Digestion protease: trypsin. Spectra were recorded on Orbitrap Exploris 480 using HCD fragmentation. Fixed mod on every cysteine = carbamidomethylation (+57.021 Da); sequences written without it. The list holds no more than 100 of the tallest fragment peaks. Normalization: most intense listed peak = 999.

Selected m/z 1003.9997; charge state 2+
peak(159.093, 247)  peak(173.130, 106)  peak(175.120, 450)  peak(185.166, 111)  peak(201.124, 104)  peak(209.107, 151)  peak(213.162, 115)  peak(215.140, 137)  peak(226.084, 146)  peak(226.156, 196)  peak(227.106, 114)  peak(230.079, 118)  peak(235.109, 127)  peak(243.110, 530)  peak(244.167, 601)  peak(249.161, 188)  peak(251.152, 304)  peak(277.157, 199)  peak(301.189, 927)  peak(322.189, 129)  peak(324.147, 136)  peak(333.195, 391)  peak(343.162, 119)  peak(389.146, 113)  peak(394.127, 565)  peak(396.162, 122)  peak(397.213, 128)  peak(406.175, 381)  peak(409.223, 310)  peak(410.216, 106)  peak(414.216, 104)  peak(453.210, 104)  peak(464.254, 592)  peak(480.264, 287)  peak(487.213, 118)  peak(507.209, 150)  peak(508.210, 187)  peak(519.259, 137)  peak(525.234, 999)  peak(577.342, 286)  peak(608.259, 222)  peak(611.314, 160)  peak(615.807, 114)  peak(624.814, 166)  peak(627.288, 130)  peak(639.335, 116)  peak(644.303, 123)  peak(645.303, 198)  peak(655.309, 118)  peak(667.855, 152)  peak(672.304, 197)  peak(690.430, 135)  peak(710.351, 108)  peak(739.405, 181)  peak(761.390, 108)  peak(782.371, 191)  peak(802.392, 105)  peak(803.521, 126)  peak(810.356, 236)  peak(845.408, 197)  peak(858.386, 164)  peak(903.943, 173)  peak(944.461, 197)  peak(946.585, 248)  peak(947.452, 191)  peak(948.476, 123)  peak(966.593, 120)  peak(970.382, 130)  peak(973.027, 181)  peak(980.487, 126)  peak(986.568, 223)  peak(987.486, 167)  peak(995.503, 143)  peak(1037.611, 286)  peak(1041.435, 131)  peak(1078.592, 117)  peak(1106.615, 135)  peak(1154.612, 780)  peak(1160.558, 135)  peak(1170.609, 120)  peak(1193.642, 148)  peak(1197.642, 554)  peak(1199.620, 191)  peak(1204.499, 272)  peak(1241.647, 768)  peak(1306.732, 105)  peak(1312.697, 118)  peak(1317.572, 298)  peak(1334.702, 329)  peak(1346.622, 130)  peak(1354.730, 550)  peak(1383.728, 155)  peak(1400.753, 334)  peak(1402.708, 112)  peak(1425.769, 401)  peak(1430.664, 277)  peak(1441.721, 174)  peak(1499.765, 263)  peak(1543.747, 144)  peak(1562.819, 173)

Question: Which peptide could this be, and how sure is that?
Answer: LSGGGDWHCAYLLLYGPK (0.99)

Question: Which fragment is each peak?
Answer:
244.167,y2+
301.189,y3+
464.254,y4+
577.342,y5+
690.430,y6+
1037.611,y9+
1197.642,y10+
1334.702,y11+
667.855,y11++
903.943,y16++
947.452,y17++
201.124,b2+
487.213,b6+
810.356,b8+
970.382,b9+
1041.435,b10+
1204.499,b11+
1317.572,b12+
1430.664,b13+
1543.747,b14+
226.156,y2-H2O+
173.130,a2+
230.079,int. GGD
159.093,immonium W
Probably mixed in: NQYLVLGVGTNPNGDHMAFGVNSVDSFR (3+, m/z 1003.49): y1+ 175.120, b2+ 243.110, y2+ 322.189, b3+ 406.175, y3+ 409.223, b4+ 519.259, y6+ 710.351, y9+ 980.487